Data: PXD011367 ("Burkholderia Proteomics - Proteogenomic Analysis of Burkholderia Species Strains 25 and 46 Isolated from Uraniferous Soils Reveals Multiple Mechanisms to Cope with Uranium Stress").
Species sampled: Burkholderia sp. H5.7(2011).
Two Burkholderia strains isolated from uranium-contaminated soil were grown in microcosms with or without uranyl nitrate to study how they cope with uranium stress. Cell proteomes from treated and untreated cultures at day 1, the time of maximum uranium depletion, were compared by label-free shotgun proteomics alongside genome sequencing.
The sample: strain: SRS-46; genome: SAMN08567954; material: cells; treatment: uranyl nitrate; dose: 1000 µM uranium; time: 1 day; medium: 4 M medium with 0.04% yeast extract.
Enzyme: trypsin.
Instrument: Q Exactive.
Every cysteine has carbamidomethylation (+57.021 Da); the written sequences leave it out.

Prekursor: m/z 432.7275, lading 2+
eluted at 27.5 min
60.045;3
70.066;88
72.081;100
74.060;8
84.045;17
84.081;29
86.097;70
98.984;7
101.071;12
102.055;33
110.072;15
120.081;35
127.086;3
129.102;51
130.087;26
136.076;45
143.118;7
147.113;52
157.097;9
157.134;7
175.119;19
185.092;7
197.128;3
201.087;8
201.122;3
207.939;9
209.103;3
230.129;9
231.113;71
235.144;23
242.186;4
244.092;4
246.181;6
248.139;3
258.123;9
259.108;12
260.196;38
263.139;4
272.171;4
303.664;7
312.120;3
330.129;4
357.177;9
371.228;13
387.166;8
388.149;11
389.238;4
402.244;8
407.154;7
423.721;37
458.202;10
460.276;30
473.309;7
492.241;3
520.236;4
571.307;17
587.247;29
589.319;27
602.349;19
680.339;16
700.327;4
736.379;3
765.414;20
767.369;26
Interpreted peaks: imm(L/I) (86.097) | y1 (147.113) | y1-H2O (129.102) | y2 (260.196) | precursor-H2O 2+ (423.721) | imm(F) (120.081) | imm(E) (102.055) | y4 (460.276) | b5-H2O (587.247) | imm(K-NH3) (84.081) | y5 (589.319) | y1-NH3 (130.087) | y5-H2O (571.307) | imm(E-H2O) (84.045) | y3-H2O (371.228) | b2-NH3 (259.108) | a1 (101.071) | b3-NH3 (388.149) | b4-H2O (458.202) | b2-H2O (258.123) | b3-H2O (387.166) | EAE internal (330.129) | y3 (389.238) | y2-H2O (242.186) | b6-H2O (700.327) | a2 (248.139) | EAE-H2O internal (312.120)
Likeliest peptide: QFEAELK (prob. 50%); QFEAEIK (prob. 50%)
The I/L forms fit the peaks equally well.